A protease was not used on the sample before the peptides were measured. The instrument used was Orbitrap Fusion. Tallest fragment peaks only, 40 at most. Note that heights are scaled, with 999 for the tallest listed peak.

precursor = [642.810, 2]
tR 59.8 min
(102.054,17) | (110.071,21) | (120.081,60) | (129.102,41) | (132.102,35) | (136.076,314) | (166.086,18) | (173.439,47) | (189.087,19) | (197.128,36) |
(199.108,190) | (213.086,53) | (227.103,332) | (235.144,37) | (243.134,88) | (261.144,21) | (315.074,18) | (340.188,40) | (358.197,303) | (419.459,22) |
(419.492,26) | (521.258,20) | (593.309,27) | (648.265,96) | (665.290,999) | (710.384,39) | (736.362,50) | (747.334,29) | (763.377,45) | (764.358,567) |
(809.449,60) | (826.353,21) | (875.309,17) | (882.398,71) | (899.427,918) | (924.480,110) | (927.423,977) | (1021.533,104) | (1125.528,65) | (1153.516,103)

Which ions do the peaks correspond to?
y1 +I = 132.102, y2 +E = 261.144, y3 +P = 358.197, y4 +Y = 521.258, b5 = 665.290, b6 +V = 764.358, b7 +Y = 927.423, b9 +PE = 1153.516, y2-18 = 243.134, y3-18 = 340.188, b5-17 = 648.265, b6-17 = 747.334, a6 = 736.362, a7 = 899.427, a9 = 1125.528, internal-PE-28 = 199.108, internal-PE = 227.103, Imm-E = 102.054, Imm-Y = 136.076

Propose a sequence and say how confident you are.
REYTDVYPEI
How sure: near certain, 99%

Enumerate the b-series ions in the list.
b5, b6, b7 and b9.

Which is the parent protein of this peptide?
Melanoma-associated antigen D1 (MAGED1, Q9Y5V3), residues 503 to 512.

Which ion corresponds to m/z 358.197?
The annotation at m/z 358.197 is y3, which stands for the last 3 residues (PEI), charge 1+.

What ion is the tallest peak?
The annotation at m/z 665.290 is b5, which stands for the first 5 residues (REYTD), charge 1+.